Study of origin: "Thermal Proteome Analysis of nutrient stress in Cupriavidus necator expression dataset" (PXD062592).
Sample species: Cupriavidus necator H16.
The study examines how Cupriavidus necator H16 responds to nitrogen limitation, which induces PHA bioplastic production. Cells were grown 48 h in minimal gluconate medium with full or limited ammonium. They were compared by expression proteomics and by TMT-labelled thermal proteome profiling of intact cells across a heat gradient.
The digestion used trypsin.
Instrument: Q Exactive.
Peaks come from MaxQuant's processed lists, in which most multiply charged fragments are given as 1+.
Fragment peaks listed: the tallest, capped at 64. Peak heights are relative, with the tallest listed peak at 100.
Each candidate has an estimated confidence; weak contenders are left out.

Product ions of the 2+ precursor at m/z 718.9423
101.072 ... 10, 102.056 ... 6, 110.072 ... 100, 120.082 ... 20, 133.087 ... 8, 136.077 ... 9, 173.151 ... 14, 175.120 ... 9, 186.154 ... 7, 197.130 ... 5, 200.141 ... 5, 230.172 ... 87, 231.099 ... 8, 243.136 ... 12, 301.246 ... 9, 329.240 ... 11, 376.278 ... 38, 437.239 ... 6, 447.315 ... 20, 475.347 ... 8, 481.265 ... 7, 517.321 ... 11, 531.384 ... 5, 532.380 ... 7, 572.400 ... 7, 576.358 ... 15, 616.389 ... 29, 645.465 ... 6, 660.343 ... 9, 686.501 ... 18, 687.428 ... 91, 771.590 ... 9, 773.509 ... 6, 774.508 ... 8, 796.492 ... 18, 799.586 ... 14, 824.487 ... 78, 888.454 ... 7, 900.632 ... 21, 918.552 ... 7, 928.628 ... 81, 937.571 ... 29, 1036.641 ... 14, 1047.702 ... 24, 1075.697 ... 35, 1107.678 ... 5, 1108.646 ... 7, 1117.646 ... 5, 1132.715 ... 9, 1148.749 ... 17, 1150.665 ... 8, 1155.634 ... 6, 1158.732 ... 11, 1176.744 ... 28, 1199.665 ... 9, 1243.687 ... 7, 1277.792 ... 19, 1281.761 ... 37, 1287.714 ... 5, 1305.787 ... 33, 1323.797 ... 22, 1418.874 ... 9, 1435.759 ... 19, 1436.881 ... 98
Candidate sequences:
1. (tmt)-VK(tmt)LEFTEL (high, 99%)
PTMs: a TMT 6/10/11-plex tag on the N-terminus and a TMT 6/10/11-plex tag on K2
Elemental formula: C62[13C]8H115N11[15N]2O18
Explained intensity: 43%
Cleavages seen: 7 of 7
From protein: Aspartate--tRNA(Asp/Asn) ligase (aspS, Q0KEG8)
Protein's organism: Cupriavidus necator
Precursor neutral mass: 1435.870 Da
Specificity: one end was not made by the enzyme
Stretches of unproven order: none
Annotated peaks: 102.056 -> imm(E), 120.082 -> imm(F), 230.172 -> intact tag, 243.136 -> y2-18, 301.246 -> a1, 329.240 -> b1, 686.501 -> b2, 771.590 -> a3, 799.586 -> b3, 900.632 -> a4, 928.628 -> b4, 1047.702 -> a5, 1075.697 -> b5, 1108.646 -> y7, 1148.749 -> a6, 1158.732 -> b6-18, 1176.744 -> b6, 1277.792 -> a7, 1305.787 -> b7, 1436.881 -> parent